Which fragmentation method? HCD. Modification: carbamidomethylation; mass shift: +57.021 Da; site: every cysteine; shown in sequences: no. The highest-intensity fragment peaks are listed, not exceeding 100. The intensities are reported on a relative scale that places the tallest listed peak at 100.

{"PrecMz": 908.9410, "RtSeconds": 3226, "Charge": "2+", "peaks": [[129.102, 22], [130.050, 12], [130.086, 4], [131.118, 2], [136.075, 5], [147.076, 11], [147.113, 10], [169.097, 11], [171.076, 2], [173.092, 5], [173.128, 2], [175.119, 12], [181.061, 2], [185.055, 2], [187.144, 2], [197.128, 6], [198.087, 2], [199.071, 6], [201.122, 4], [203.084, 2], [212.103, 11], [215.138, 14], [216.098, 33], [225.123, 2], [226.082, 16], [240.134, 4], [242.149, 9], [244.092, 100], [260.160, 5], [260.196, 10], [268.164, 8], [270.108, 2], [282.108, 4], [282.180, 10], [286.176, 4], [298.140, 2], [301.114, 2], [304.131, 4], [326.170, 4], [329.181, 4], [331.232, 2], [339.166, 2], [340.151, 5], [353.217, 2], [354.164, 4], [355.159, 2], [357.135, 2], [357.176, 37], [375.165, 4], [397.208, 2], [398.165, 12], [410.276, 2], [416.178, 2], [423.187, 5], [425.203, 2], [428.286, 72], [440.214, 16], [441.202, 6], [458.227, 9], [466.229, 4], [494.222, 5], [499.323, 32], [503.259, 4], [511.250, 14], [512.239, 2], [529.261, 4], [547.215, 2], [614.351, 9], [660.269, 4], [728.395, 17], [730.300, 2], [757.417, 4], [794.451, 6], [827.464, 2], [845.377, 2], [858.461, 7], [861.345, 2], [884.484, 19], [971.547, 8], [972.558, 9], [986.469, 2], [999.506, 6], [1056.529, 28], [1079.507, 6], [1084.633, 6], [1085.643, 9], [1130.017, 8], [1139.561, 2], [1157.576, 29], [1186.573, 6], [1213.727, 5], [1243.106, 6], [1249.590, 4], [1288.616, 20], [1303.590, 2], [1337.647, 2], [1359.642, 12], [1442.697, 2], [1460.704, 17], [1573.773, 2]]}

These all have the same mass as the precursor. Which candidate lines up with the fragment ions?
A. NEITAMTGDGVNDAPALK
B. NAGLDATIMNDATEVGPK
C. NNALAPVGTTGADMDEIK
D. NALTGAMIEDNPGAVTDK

NEITAMTGDGVNDAPALK, choice A. The number of matched b and y ions is 20 for A, 1 for B, 2 for C and 1 for D.

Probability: 99%
Peak assignments:
y1: 147.113
y2: 260.196
y3: 331.232
y4: 428.286
y5: 499.323
y6: 614.351
y7: 728.395
y8: 827.464
y9: 884.484
y10: 999.506
y11: 1056.529
y12: 1157.576
y13: 1288.616
y14: 1359.642
y15: 1460.704
y16: 1573.773
b2: 244.092
b3: 357.176
b4: 458.227
b5: 529.261
y1-H2O: 129.102
y1-NH3: 130.086
y4-H2O: 410.276
y12-H2O: 1139.561
y15-H2O: 1442.697
b2-H2O: 226.082
b3-H2O: 339.166
b3-NH3: 340.151
b4-H2O: 440.214
b5-H2O: 511.250
b5-NH3: 512.239
a2: 216.098
a3: 329.181
internal AP: 169.097
internal TA: 173.092
internal IT-CO: 187.144
internal IT-H2O: 197.128
internal AM: 203.084
internal IT: 215.138
internal APA: 240.134
internal ITA-H2O: 268.164
internal PAL: 282.180
internal ITA: 286.176
internal NDA: 301.114
internal TAM: 304.131
internal APAL: 353.217
internal DAPA: 355.159
internal NDAP: 398.165